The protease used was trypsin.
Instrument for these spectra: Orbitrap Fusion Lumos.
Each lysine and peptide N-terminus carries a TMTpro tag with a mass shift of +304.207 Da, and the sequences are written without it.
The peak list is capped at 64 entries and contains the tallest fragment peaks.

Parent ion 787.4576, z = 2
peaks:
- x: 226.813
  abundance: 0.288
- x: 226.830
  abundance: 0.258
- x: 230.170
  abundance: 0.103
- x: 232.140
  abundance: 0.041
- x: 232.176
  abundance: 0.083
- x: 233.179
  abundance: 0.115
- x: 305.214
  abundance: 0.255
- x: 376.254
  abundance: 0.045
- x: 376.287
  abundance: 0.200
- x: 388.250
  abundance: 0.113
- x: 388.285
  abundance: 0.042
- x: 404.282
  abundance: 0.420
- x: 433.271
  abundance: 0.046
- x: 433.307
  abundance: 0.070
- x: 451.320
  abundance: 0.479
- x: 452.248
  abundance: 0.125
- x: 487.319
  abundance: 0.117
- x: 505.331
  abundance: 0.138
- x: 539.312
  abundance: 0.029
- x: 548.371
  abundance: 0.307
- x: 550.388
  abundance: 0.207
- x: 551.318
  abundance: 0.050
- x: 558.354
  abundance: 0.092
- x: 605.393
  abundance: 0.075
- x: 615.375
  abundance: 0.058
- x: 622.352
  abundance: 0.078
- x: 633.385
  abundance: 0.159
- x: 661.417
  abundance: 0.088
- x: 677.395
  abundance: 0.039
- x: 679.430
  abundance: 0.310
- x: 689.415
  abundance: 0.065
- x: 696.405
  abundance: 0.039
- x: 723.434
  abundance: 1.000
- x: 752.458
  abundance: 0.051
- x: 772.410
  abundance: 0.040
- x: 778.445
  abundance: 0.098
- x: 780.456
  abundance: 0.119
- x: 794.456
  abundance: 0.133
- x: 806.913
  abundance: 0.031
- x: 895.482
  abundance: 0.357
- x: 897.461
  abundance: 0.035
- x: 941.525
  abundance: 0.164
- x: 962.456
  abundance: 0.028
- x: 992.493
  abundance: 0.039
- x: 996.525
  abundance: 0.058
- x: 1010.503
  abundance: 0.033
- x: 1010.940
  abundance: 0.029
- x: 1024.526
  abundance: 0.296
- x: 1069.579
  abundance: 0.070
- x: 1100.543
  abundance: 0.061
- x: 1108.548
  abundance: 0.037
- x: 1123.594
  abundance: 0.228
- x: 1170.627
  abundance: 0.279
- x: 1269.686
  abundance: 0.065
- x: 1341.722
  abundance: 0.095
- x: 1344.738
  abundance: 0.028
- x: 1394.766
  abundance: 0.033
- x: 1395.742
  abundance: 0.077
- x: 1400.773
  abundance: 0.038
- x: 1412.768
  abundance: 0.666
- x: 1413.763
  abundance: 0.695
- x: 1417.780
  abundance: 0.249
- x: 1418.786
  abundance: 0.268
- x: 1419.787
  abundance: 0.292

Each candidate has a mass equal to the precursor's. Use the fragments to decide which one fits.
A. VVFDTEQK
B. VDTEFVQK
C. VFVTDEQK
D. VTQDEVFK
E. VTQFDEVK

Choice E, VTQFDEVK.

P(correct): 0.99
Explained peaks:
451.320,y1
550.388,y2
679.430,y3
794.456,y4
941.525,y5
1069.579,y6
1170.627,y7
404.282,b1
505.331,b2
633.385,b3
780.456,b4
895.482,b5
1024.526,b6
1123.594,b7
433.307,y1-H2O
661.417,y3-H2O
487.319,b2-H2O
615.375,b3-H2O
376.287,a1
605.393,a3
752.458,a4
996.525,a6
778.445,prec-H2O²⁺
305.214,cleaved tag